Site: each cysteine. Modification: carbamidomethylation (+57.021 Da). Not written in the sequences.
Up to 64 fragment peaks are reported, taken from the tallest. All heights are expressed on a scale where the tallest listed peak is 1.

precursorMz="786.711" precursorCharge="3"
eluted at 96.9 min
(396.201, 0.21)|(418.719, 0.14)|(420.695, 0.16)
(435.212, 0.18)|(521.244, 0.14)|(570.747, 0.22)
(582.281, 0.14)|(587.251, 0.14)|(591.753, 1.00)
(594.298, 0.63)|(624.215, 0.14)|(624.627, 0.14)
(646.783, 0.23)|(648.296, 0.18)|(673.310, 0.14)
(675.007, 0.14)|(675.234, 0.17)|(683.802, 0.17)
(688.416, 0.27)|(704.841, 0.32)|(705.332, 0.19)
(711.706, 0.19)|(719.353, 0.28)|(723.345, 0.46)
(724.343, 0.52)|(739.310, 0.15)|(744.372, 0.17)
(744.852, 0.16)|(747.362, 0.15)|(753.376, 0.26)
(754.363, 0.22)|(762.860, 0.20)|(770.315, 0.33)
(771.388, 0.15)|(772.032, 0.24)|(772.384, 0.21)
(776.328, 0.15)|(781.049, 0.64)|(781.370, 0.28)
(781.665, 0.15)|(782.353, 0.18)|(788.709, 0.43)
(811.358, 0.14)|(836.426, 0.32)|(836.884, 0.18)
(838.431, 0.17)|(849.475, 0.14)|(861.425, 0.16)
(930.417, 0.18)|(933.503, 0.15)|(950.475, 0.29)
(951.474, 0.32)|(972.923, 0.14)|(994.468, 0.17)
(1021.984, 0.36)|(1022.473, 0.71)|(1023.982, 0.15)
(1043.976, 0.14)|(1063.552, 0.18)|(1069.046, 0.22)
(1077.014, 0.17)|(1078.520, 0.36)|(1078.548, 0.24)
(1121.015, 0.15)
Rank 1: TTIGMDISPIDLINIESFANR with a calcium ion in place of two protons (+37.947 Da); the site is not settled
Assignment confidence: 40%
Other candidates: none
Assigned peaks:
m/z 594.298: y5
m/z 723.345: y6
m/z 836.426: y7
m/z 418.719: y7 2+
m/z 950.475: y8
m/z 1063.552: y9
m/z 1021.984: y18 2+
m/z 1078.520: y19 2+
m/z 719.353: y19 3+
m/z 770.315: b7
m/z 705.332: y6-H2O
m/z 781.049: precursor-NH3 3+
m/z 951.474: y8 iso1

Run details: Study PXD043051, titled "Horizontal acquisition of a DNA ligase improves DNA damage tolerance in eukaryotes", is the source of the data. The specimen is from Adineta vaga. The sample: material: whole animal soluble protein extract. The sample was digested using trypsin. The mass spectrometer was timsTOF Pro.